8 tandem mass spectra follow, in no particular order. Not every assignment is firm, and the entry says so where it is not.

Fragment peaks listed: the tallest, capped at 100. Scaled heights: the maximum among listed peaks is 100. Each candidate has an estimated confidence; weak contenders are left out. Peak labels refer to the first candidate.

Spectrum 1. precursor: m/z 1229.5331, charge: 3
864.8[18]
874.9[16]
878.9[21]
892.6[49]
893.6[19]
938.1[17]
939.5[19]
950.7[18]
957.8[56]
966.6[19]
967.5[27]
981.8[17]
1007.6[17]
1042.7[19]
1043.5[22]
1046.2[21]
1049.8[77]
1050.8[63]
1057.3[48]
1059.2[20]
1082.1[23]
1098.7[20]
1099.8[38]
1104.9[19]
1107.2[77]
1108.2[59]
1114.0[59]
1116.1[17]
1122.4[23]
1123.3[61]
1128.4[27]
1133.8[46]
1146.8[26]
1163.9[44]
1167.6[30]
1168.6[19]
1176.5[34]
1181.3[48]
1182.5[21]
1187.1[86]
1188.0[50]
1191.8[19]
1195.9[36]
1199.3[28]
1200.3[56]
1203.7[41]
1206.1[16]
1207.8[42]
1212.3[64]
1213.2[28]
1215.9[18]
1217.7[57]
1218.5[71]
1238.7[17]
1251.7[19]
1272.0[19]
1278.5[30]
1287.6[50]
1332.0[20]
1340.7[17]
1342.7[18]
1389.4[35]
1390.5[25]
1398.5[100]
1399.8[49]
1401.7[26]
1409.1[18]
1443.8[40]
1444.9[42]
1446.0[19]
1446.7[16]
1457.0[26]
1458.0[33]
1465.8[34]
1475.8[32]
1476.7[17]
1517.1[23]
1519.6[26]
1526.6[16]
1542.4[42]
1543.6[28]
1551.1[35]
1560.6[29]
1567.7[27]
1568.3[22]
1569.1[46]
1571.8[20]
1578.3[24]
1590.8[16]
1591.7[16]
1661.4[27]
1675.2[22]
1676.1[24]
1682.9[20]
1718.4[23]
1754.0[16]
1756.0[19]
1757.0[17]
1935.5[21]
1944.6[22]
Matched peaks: none
Call: no peptide assigned

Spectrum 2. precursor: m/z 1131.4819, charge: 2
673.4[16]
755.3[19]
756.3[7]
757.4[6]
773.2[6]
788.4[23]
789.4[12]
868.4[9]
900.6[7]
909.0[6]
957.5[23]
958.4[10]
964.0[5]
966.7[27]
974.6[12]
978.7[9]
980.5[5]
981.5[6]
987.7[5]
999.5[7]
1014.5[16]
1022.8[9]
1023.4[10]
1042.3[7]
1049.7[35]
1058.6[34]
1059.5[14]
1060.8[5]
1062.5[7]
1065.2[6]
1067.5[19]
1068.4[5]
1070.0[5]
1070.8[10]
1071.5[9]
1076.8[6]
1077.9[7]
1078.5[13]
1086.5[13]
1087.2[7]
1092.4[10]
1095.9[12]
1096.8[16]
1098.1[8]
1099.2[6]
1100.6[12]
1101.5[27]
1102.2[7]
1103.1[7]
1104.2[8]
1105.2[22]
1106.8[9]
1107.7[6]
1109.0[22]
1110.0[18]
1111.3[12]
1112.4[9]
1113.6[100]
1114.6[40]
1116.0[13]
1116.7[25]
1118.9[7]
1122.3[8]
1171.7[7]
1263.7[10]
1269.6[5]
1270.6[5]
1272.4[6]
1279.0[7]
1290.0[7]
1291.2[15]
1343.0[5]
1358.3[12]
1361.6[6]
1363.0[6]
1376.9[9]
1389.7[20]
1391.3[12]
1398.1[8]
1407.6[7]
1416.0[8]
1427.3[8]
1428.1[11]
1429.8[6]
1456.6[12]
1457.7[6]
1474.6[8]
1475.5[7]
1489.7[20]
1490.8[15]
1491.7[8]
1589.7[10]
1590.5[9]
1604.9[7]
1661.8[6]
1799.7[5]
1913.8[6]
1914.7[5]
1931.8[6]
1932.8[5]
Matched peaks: y6 (673.4), y7 (788.4), y9 (974.6), y11 (1263.7), y12 (1376.9), y13 (1489.7), y14 (1604.9), y15 (1661.8), b6 (773.2), b8 (999.5), b12 (1474.6), b13 (1589.7), b16 (1931.8), b18^2 (1058.6), b6-H2O (755.3), b7-H2O (868.4), b8-H2O (981.5), b12-H2O (1456.6), b15-NH3 (1799.7), b16-H2O (1913.8), b18-H2O^2 (1049.7), y9-NH3 or b16-H2O^2 (957.5), prec-H2O^2 (1122.3), b6-H2O 13C (756.3), y7 13C (789.4), b12-H2O 13C (1457.7), b12 13C (1475.5), y13 13C (1490.8), b13 13C (1590.5), b16 13C (1932.8)
Call: EC(cam)C(pam)HGDLLEC(cam)ADDRADLAK
Probability: 0.70

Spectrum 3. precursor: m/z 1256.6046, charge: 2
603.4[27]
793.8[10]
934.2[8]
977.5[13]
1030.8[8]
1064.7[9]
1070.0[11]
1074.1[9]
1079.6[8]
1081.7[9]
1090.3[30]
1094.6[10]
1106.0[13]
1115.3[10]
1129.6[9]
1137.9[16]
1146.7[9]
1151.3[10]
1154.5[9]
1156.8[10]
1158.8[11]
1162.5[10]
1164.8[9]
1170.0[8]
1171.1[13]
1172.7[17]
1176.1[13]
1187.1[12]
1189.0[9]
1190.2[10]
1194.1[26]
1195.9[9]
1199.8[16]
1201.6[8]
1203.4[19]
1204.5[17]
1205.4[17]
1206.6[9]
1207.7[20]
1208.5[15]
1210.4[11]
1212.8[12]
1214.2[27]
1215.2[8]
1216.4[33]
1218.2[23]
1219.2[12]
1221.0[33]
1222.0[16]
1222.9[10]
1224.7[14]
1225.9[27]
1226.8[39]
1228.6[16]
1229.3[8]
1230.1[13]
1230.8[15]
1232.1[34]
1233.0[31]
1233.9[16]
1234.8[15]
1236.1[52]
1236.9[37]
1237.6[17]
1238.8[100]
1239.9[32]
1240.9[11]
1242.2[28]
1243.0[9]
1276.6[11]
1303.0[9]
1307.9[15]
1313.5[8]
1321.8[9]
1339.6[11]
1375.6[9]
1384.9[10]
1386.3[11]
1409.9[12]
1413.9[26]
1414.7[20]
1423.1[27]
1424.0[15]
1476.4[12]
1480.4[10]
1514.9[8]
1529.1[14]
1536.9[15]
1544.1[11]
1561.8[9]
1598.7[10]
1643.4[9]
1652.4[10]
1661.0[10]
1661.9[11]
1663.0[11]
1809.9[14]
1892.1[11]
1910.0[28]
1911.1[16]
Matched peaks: none
Call: unidentified

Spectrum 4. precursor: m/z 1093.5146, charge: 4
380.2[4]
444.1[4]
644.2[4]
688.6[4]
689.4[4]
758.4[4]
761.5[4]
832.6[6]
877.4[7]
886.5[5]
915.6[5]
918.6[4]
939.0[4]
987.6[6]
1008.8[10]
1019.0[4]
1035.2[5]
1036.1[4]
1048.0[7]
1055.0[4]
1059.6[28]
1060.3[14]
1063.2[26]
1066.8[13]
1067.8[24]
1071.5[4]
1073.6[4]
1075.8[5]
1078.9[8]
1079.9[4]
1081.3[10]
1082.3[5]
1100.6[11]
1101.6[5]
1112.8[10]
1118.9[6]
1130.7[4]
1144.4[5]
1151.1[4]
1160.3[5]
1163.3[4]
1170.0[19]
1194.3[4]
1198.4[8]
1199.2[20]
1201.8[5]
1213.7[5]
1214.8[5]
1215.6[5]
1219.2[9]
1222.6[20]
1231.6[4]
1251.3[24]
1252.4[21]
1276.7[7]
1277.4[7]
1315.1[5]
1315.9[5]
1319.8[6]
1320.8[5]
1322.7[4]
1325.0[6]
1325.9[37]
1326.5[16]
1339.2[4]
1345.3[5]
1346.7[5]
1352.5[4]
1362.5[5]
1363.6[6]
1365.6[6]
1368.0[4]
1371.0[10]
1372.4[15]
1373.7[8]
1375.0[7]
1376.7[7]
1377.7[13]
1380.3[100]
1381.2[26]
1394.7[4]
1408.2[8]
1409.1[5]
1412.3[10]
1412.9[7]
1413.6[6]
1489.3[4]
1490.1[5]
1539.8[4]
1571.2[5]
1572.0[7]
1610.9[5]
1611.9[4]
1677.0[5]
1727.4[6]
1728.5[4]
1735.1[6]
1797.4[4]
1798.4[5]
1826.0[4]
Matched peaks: none
Call: no reliable match

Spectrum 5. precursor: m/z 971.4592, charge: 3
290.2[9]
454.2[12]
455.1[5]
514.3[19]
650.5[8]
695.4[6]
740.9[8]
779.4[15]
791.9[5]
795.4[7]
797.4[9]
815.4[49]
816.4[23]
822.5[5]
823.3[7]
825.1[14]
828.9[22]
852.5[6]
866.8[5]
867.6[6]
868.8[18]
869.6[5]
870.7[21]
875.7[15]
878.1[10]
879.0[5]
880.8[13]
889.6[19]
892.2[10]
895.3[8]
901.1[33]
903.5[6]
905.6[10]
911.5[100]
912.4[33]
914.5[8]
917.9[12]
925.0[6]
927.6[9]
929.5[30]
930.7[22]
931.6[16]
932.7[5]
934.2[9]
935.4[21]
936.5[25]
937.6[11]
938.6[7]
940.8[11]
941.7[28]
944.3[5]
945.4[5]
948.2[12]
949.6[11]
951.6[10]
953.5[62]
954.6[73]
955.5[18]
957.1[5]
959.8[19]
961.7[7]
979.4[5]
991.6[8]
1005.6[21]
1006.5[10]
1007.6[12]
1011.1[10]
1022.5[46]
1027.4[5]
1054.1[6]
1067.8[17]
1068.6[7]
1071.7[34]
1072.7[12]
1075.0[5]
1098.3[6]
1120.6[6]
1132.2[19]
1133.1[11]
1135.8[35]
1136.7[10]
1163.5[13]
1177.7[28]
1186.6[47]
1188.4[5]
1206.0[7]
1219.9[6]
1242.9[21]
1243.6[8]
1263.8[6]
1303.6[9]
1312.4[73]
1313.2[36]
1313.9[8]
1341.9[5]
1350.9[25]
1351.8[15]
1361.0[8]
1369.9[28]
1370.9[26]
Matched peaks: none
Call: no reliable match

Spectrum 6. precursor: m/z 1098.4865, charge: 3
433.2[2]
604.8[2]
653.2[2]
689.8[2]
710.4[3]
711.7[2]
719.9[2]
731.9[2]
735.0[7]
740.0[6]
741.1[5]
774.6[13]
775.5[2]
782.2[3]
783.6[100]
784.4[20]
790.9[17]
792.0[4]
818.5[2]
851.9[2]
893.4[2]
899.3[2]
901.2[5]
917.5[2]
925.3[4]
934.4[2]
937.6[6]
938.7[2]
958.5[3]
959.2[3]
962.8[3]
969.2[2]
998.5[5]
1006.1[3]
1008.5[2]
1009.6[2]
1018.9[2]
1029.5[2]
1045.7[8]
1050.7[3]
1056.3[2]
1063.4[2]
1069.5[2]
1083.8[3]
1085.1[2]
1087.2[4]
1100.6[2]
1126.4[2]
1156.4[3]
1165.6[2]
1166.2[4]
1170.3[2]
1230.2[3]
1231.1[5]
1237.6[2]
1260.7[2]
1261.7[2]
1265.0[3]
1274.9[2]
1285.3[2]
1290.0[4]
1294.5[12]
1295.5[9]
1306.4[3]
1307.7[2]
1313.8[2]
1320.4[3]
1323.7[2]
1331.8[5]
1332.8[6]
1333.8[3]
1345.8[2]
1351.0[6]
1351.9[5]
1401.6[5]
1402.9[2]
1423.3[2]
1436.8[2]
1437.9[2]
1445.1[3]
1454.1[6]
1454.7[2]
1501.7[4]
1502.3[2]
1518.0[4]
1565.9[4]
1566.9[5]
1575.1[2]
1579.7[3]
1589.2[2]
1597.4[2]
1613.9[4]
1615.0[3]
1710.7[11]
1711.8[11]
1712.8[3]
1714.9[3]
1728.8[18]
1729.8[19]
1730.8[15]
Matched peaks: none
Call: no confident match

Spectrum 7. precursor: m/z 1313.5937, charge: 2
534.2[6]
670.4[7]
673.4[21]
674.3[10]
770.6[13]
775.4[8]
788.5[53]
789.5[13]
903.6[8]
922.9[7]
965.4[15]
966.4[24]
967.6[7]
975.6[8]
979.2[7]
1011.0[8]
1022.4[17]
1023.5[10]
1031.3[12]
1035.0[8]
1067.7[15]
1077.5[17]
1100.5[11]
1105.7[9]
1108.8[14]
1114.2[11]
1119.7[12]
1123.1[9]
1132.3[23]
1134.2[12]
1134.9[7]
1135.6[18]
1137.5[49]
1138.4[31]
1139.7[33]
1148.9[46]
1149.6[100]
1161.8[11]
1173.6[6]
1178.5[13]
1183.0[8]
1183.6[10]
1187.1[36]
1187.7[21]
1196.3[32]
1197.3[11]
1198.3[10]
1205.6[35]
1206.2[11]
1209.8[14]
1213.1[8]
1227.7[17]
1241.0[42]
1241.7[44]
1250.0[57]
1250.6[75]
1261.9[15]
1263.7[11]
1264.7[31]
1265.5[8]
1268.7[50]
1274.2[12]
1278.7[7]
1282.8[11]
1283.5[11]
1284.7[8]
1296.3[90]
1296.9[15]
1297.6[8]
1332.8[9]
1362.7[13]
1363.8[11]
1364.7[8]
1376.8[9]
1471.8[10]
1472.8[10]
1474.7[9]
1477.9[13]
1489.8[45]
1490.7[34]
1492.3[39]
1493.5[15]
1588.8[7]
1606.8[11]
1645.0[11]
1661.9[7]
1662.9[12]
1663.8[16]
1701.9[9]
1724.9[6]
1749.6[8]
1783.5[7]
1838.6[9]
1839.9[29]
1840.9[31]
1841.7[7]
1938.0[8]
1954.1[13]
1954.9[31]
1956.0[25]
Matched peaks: y6 (673.4), y7 (788.5), y8 (903.6), y11 (1263.7), y12 (1376.8), y13 (1489.8), y15 (1661.9), b7 (965.4), b8 (1022.4), b9 (1137.5), b10 (1250.6), y13-H2O (1471.8), b12-H2O (1474.7), y6 13C (674.3), y7 13C (789.5), b8 13C (1023.5), b9 13C (1138.4), y13 13C (1490.7)
Call: VHKEC(cam)C(pam)HGDLLEC(cam)ADDRADLAK
Probability: 0.60

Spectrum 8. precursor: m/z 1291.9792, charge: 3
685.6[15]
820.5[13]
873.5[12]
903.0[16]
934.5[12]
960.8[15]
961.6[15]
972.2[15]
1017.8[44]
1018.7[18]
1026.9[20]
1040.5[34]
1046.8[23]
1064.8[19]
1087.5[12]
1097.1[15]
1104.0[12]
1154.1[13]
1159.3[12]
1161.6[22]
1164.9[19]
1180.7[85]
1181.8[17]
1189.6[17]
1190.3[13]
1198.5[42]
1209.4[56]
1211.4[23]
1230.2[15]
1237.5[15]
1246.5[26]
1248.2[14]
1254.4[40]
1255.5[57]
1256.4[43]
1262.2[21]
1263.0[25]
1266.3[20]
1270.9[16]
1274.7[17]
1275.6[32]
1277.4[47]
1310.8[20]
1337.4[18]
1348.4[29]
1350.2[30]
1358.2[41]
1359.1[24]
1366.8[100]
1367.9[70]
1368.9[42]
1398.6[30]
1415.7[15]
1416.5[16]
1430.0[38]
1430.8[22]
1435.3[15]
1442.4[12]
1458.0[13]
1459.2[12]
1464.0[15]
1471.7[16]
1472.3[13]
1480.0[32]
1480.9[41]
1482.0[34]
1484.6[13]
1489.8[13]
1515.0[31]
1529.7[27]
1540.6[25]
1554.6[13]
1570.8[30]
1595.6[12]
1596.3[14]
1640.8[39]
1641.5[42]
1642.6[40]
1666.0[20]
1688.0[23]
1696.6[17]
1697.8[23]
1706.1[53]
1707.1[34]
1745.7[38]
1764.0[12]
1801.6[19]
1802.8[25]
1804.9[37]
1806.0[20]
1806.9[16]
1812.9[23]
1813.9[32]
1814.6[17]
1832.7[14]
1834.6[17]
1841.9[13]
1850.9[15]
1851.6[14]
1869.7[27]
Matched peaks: y6 (685.6), y8 (960.8), y9 (1017.8), y10 (1180.7), y12 (1366.8), y13 (1480.0), y14 (1666.0), y20^2 (1230.2), y22^2 (1358.2), y24^2 (1471.7), y27^2 (1640.8), b12 (1415.7), b13 (1529.7), b15 (1804.9), b15^2 (903.0), b17^2 (1040.5), b19^2 (1198.5), b20^2 (1254.4), b24^2 (1458.0), b26^2 (1595.6), b28^2 (1688.0), b31^2 (1850.9), y9 13C (1018.7), y10 13C (1181.8), y12 13C (1367.9), b12 13C (1416.5), b15 13C (1806.0)
Call: HLVDEPQNLIKQNC(cam)DQFEK(cm)LGEYGFQNALIVR
Probability: 0.75

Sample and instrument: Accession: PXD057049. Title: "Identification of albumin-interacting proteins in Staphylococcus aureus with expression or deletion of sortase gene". Sample from Staphylococcus aureus. Conditions of this sample: genotype: srtA deletion; treatment: albumin bait; extract: albumin pull-down. Protein digestion was performed with trypsin. Run on LTQ Orbitrap Elite, fragmented with CID. Fragment tolerance: 0.5 m/z.